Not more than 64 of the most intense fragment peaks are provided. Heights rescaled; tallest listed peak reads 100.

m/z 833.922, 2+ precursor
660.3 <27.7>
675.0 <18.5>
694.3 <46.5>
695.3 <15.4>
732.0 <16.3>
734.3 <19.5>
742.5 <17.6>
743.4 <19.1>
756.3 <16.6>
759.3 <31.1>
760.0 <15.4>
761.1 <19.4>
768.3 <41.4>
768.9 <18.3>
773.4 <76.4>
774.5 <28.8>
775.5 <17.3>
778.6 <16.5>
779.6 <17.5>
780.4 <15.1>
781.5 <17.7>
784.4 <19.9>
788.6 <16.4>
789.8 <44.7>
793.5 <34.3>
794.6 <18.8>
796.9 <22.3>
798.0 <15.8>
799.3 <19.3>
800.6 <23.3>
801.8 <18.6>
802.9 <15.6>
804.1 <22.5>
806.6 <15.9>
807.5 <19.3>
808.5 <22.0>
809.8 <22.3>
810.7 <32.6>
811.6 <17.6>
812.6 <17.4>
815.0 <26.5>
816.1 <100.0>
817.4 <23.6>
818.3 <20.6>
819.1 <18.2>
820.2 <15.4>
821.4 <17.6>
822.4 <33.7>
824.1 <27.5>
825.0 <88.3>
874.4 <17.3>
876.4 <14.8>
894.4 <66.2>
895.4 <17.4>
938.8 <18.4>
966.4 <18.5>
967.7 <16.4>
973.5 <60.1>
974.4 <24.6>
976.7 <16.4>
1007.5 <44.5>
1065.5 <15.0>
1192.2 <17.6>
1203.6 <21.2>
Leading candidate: QMGFPVITVDTSTGTL - probable, 90%
Modifications: none
Calculated monoisotopic mass: 1665.8284 Da
Share of listed intensity explained: 37%
Bonds covered: 5 of 15
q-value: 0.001
Protein match: Aminopeptidase N (ANPEP, P15144)
Precursor neutral mass: 1665.829 Da
Residues whose order the peaks leave open: Q1-F4, P5-V6, D10-L16
Ions assigned:
660.3 → b6
694.3 → y7
695.3 → y7 13C
756.3 → b7-17
773.4 → b7
774.5 → b7 13C
793.5 → y8
794.6 → y8 13C
825.0 → parent-18^2
874.4 → b8
876.4 → y9-18
894.4 → y9
895.4 → y9 13C
973.5 → b9
974.4 → b9 13C
1007.5 → y10
1203.6 → y12

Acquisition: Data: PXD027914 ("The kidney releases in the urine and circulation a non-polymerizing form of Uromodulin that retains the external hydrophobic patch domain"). This sample is of Homo sapiens origin. Conditions of this sample: method: Orbitrap Fusion Lumos, chymotrypsin digest, CID. Proteins were digested with chymotrypsin. MS/MS fragmentation: CID. Fragment m/z values are accurate only to about 0.5.